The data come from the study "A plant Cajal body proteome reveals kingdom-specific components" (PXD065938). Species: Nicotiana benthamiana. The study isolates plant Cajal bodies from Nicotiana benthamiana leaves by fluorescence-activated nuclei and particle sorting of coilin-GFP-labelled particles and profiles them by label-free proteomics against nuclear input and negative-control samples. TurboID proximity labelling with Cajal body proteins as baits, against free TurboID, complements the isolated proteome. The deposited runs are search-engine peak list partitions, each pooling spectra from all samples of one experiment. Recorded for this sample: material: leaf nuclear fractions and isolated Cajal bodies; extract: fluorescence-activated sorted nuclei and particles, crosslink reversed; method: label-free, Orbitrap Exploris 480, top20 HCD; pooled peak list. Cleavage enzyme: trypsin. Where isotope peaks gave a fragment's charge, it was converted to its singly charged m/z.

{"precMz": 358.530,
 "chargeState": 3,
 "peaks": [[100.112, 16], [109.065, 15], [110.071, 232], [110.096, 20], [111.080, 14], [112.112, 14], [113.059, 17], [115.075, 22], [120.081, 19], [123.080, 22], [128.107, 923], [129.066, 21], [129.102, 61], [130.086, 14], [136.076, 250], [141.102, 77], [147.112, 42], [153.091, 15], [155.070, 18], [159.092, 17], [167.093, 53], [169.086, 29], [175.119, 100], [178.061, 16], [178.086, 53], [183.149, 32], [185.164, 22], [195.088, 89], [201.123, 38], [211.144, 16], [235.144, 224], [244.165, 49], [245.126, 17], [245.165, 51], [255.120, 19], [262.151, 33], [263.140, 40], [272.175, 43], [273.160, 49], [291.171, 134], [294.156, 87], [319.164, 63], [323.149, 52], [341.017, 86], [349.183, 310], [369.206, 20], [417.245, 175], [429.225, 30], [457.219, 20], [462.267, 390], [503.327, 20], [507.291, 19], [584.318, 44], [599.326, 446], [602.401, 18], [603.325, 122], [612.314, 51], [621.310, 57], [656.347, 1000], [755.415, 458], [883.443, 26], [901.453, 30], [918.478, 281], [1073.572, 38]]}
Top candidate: (ac)-LYVGHLSSR
Confidence in the match: 80%
Annotation: 110.07 [imm(H)], 128.11 [a1], 136.08 [imm(Y)], 167.09 [int GH-CO], 175.12 [y1], 195.09 [int GH], 201.12 [int LS], 235.14 [int YV-CO], 245.13 [y2-NH3], 262.15 [y2], 263.14 [int YV], 291.17 [a2], 294.16 [int VGH], 319.16 [b2], 349.18 [y3], 369.21 [y7-H2O²⁺], 457.22 [int YVGH], 462.27 [y4], 584.32 [a5], 599.33 [y5], 612.31 [b5], 656.35 [y6], 755.42 [y7], 901.45 [y8-NH3], 918.48 [y8], 1073.57 [parent]